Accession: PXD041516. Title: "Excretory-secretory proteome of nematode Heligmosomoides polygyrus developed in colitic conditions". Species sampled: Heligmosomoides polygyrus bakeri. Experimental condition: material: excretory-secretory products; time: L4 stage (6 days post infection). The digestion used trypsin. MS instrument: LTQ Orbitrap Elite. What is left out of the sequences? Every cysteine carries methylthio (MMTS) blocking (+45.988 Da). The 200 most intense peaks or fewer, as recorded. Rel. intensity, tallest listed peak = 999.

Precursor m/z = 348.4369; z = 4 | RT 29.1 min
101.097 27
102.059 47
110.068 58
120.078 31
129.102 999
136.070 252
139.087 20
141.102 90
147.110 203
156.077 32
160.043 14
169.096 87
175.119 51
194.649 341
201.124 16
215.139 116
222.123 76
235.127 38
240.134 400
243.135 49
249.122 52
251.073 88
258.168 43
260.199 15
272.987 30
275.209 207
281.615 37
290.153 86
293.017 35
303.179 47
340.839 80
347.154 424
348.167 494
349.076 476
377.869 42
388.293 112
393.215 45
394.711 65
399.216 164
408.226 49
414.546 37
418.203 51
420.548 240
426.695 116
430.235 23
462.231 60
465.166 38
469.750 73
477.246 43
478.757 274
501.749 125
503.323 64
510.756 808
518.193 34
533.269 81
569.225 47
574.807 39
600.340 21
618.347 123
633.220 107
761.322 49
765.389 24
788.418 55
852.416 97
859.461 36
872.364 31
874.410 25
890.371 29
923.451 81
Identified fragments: y2 +KK (275.21); y3 +I (388.29); y3^2 (194.65); y4 +D (503.32); y5 +D (618.35); y6 +M[+15.9949] (765.39); y7 +S (852.42); y8 +A (923.45); y8^2 (462.23); y9^2 +P (510.76); y9^3 (340.84); y10^2 +K (574.81); b2 +LE (243.14); y1-H2O (129.10); y5-H2O (600.34); y7-CH4SO (788.42); y7-NH3^2 (418.20); y9-CH4SO^2 (478.76); y9-H2O^2 (501.75); a2 (215.14); int(PASM[+15.9949]D) (518.19); int(PASM[+15.9949]DD) (633.22)
Best candidate: LEKPASM[+15.9949]DDIKK (confidence 99%)
Molecular formula: C59H103N15O21S
Monoisotopic mass: 1389.7174 Da
Share of listed intensity explained: 46%
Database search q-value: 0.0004
Protein match: Glyceraldehyde-3-phosphate dehydrogenase (HPBE_LOCUS4042, A0A3P7XJP6)
Taxon: Heligmosomoides polygyrus
Measured neutral mass: 1389.718 Da
Residues the ladder does not order: L1-E2